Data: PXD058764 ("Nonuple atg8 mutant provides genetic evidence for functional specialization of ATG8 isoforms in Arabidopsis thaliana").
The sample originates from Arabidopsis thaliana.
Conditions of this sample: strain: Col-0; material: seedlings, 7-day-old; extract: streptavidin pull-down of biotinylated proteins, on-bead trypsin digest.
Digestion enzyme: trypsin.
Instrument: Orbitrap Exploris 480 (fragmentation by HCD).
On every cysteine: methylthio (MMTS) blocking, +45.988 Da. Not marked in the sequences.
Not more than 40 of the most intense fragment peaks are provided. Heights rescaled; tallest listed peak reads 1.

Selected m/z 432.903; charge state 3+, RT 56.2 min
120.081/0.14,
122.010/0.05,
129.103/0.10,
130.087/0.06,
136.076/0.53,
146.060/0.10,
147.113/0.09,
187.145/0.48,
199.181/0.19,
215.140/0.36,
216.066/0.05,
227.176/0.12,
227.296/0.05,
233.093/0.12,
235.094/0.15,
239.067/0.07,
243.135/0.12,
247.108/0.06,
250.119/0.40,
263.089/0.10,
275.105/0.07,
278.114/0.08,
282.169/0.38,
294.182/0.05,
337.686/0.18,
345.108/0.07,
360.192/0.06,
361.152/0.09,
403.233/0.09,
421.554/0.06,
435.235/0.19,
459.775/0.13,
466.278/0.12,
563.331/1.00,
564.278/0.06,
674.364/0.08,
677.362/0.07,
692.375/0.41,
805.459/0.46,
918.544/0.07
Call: NYTLLEPYRK
Estimated probability: 0.99
Next best: n/a
Cleavages seen: 7 of 9; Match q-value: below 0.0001; Observed mass: 1295.687 Da; Residues whose order the peaks leave open: N1-Y2, Y8-R9
Peak labels: 129.10: y1-H2O; 130.09: y1-NH3; 136.08: imm(Y); 147.11: y1; 187.15: int TL-CO; 199.18: int LL-CO; 215.14: int TL; 227.18: int LL; 243.14: int LE; 250.12: a2; 278.11: b2; 282.17: y4++; 337.69: y5-H2O++; 361.15: b3-H2O; 403.23: y6++; 459.78: y7++; 466.28: y3; 563.33: y4; 674.36: y5-H2O; 692.38: y5; 805.46: y6; 918.54: y7